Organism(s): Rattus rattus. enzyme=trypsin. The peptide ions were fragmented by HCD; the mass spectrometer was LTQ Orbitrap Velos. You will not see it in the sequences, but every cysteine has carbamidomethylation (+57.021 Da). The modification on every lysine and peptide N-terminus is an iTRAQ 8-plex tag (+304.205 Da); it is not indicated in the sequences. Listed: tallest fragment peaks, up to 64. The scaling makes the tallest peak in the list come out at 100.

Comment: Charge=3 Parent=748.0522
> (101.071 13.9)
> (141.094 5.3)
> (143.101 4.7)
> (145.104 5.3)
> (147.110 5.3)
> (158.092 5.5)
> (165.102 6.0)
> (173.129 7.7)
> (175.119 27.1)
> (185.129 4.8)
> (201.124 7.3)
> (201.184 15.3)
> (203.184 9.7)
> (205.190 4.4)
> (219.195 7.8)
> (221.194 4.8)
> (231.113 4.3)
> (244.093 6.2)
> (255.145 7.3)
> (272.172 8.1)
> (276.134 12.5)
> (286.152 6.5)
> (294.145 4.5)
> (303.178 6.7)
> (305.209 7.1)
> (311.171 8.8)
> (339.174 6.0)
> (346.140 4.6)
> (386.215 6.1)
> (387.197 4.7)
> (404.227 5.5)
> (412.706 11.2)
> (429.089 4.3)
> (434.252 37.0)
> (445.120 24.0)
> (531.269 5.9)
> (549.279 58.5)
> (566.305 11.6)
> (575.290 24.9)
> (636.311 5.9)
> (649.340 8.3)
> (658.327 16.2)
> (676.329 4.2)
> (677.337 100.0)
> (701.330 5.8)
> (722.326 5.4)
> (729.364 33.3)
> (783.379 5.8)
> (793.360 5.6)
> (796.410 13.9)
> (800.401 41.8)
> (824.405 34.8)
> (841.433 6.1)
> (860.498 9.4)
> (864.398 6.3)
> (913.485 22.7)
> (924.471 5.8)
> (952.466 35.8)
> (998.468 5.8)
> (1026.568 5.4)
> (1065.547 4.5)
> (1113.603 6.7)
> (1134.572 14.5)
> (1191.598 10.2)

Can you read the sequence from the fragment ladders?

Precursor (3+) at m/z 748.0522: neutral mass 2241.135 Da.

Start at 19.018 (water plus a proton) and follow the y series from the C-terminus:
y1 175.119: +156.101 = R
y2 303.178: +128.059 = Q
y3 404.227: +101.049 = T
y5 575.290: +171.063 = perhaps G + N (order unknown)
y6 722.326: +147.036 = M(+15.99)
y7 793.360: +71.034 = A
y8 864.398: +71.038 = A
Spacing between the final y ion and MH+: 1377.74 = a gap, left open

Take a proton (1.007) as the start and read the b series from the N-terminus:
b1 434.252: +433.245 = E with the terminal +304.21
b2 549.279: +115.027 = D
b3 677.337: +128.058 = Q
b4 824.405: +147.068 = F
b5 952.466: +128.061 = Q
b6 1065.547: +113.081 = L/I

Across the two ladders, b 1065.547 to the complement of y 864.398: 313.20 = a gap, left open

Combined: EDQFQL<gap 313.20>AAM(ox)<gap 171.063>TQR. These steps give only the mass of each gap. Each L may be isoleucine.

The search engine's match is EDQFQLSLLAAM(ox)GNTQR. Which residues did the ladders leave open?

- SLL: calculated 313.200, observed 313.20
- GN: calculated 171.064, observed 171.063
Total: 2241.137 Da calculated, 2241.135 Da from the precursor.

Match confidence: 99%
Labelled peaks:
Q immonium 101.071
y1-NH3+ 158.092
internal-LS-CO 173.129
y1+ 175.119
internal-LA 185.129
internal-LS 201.124
internal-DQ 244.093
internal-QF 276.134
y2-NH3+ 286.152
y2+ 303.178
intact tag 305.209
y3-H2O+ 386.215
y3-NH3+ 387.197
y3+ 404.227
b1+ 434.252
b2-H2O+ 531.269
b2+ 549.279
y5+ 575.290
a3+ 649.340
y6-CH4SO+ 658.327
b3+ 677.337
y6+ 722.326
y7-CH4SO+ 729.364
y7+ 793.360
a4+ 796.410
y8-CH4SO+ 800.401
b4+ 824.405
y8+ 864.398
y9-CH4SO+ 913.485
a5+ 924.471
b5+ 952.466
y10-CH4SO+ 1026.568
b6+ 1065.547
y11-CH4SO+ 1113.603
b7-H2O+ 1134.572